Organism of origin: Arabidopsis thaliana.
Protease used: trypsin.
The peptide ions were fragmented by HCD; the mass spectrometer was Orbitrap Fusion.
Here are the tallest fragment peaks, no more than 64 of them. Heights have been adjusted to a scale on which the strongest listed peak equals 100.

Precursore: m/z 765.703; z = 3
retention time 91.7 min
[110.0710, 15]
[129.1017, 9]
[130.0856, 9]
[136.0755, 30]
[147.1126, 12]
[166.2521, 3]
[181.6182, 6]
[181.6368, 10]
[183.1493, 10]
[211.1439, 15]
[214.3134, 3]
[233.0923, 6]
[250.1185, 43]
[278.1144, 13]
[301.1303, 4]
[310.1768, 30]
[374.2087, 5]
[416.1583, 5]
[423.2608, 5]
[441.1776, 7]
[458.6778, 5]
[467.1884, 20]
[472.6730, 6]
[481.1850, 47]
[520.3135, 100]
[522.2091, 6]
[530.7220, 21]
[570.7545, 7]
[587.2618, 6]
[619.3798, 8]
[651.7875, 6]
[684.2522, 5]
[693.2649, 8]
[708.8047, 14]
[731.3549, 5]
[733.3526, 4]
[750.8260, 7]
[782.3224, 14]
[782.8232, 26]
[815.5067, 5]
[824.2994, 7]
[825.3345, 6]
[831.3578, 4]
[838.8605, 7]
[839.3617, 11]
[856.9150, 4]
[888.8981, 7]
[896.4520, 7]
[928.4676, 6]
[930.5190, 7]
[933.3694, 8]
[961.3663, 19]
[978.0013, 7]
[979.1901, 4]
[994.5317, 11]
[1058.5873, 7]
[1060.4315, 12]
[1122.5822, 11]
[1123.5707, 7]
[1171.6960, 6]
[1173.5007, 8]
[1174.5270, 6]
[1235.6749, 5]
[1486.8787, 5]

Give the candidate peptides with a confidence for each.
1. NYYHDMHVIQDM[Oxidation]LVPLYK [0.99]

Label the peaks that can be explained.
110.0710 (imm H), 129.1017 (y1-H2O), 130.0856 (y1-NH3), 136.0755 (imm Y), 147.1126 (y1), 183.1493 (internal PL-CO), 211.1439 (internal PL), 250.1185 (a2), 278.1144 (b2), 301.1303 (internal YH), 310.1768 (y2), 374.2087 (internal PLY), 416.1583 (internal YHD), 423.2608 (y3), 441.1776 (b3), 472.6730 (b7-NH3++), 481.1850 (b7++), 520.3135 (y4), 522.2091 (b8-NH3++), 530.7220 (b8++), 587.2618 (b9++), 619.3798 (y5), 693.2649 (b5), 708.8047 (b11++), 782.3224 (b12++), 782.8232 (b12++ M+1), 815.5067 (y7-CH4SO), 824.2994 (b6), 838.8605 (b13++), 839.3617 (b13++ M+1), 933.3694 (a7), 961.3663 (b7), 994.5317 (y8), 1058.5873 (y9-CH4SO), 1060.4315 (b8), 1122.5822 (y9), 1235.6749 (y10)

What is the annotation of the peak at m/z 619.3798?
The peak at m/z 619.3798 belongs to y5, i.e. the last 5 residues (VPLYK), charge 1+.